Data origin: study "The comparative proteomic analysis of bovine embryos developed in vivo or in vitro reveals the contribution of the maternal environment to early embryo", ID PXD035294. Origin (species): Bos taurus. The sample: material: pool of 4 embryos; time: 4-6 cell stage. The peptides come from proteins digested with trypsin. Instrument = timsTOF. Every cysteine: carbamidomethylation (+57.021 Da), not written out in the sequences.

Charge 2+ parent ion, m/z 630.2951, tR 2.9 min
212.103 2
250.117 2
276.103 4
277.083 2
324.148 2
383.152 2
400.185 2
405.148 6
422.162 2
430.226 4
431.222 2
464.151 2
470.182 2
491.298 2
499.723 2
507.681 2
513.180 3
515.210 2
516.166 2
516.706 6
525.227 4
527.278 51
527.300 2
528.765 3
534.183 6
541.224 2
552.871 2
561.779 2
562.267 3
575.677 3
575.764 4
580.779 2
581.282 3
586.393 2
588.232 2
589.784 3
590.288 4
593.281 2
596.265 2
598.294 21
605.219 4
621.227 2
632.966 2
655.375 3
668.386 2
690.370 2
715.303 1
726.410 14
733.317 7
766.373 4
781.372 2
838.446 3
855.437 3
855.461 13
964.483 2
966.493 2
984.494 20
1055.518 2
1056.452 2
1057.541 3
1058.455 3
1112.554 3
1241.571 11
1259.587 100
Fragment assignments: y4 430.226 | y5 527.278 | y6 655.375 | y7 726.410 | y8 855.461 | y9 984.494 | y10 1055.518 | y11 1112.554 | b3 276.103 | b4 405.148 | b5 534.183 | b6 605.219 | b7 733.317 | b10 1056.452 | y9-H2O 966.493 | b3-CH4SO 212.103 | b5-CH4SO 470.182 | b5-H2O 516.166 | b6-CH4SO 541.224 | b7-H2O 715.303 | b8-CH4SO 766.373 | precursor-CH4SO(2+) 598.294 | precursor 1259.587
Top candidate: M[Oxidation]GAEEAKPPEGK (confident)
Formula: C52H86N14O20S
Calculated monoisotopic mass: 1258.5864 Da
Error: -8.5 ppm
Explained intensity: 72%
Species: Bos taurus
Residues the ladder does not order: P9-E10, G11-K12